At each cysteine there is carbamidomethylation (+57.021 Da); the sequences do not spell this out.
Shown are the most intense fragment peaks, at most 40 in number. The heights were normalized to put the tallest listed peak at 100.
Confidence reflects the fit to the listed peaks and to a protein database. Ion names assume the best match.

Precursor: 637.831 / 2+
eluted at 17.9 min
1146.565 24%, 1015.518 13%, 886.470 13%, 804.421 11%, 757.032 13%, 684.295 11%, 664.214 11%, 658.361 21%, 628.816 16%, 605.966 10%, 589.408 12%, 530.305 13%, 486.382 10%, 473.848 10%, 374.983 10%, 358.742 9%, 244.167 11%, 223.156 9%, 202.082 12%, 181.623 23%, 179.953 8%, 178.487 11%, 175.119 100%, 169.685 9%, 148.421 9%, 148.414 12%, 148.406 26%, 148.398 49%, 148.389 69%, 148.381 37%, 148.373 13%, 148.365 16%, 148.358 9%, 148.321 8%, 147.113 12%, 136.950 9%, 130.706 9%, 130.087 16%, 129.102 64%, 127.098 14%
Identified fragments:
175.119 y(1)+ +R
530.305 y(5)+
658.361 y(6)+ +Q
886.470 y(8)+ +EV
1015.518 y(9)+ +E
1146.565 y(10)+ +M
628.816 parent-H2O++
Proposed sequence: KMEEVQAANVR - 0.99
Elemental formula: C52H91N17O18S | Calculated mass: 1273.6449 Da | Explained intensity: 26% | Backbone bonds with an ion: 6 of 10

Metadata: Sampled organism(s): Cricetulus griseus. A non-antibody-producing CHO-K1GS cell line was grown in shake flasks to compare the proteome of exponential and stationary growth phases. Cells were harvested at 96 h (exponential, n = 4 flasks) and at 168 h (stationary, n = 4 flasks) after seeding. The sample: strain: CHO-K1GS (non-antibody producing); material: cell pellet; medium: CD FortiCHO with 4 mM L-glutamine; treatment: cycloheximide before harvest; dose: 100 µg/ml for 5 min; time: 96 h (exponential phase). Digestion: trypsin. Instrument: Orbitrap Eclipse; fragmentation: HCD.